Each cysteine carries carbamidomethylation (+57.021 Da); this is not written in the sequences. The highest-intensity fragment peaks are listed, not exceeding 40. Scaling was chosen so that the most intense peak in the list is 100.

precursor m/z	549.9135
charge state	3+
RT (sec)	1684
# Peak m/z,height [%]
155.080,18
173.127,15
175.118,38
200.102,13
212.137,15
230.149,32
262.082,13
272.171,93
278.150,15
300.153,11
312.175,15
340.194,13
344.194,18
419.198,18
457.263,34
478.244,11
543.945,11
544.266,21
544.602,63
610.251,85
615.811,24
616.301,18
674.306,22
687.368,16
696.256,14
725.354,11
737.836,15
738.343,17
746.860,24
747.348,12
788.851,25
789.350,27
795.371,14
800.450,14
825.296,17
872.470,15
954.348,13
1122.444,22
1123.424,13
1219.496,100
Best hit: AGATKPPAEECEEMK - high
Modified residues: only the fixed ones
Elemental formula: C67H110N18O26S2
Error: -5.7 ppm
Precursor neutral mass: 1646.719 Da
Residues whose order the peaks leave open: G2-A3, C11-E13, M14-K15
Fragment ions:
1219.496  y10
610.251  y10^2
789.350  y14^2 isotope
788.851  y14^2
1122.444  y9
674.306  y11^2
825.296  y6
312.175  b7^2
278.150  y2
696.256  y5
200.102  b3
954.348  y7

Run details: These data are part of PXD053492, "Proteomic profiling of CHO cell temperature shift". The sample derives from Cricetulus griseus. Sample conditions: strain: CHO-K1 (monoclonal antibody producing); material: cells; medium: SFM-II; treatment: 37 °C (no shift). Peptides were produced with trypsin as the protease. MS/MS on Orbitrap Eclipse, fragmentation by HCD.